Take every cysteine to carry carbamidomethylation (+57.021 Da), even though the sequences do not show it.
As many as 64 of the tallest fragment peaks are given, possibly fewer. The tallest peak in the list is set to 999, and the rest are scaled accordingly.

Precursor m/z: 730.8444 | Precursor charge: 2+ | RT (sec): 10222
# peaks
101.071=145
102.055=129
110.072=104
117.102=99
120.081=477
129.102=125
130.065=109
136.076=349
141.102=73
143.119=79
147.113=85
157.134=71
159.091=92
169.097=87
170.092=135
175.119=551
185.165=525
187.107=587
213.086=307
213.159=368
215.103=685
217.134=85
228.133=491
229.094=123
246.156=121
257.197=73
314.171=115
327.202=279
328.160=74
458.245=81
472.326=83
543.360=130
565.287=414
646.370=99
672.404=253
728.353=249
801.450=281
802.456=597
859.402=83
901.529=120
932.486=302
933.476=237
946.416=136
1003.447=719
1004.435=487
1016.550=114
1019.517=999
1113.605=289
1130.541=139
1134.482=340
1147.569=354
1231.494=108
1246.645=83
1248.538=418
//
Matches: {"VLNMGSMYGFWR": 0.99}
Calculated mass: 1459.6741 Da; Precursor error: +0.1 ppm; Explained intensity: 38%; Bond coverage: 8 of 11; Neutral mass: 1459.674 Da
Peaks accounted for: 175.119 is y1 +R, 565.287 is y4 +GFW, 728.353 is y5 +Y, 859.402 is y6 +M, 946.416 is y7 +S, 1003.447 is y8 +G, 1134.482 is y9 +M, 1248.538 is y10 +N, 213.159 is b2 +VL, 327.202 is b3 +N, 458.245 is b4 +M, 1231.494 is y10-NH3, 185.165 is a2, 120.081 is immonium F, 136.076 is immonium Y, 159.091 is immonium W

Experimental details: Enzyme: trypsin. For these measurements the instrument was Q Exactive.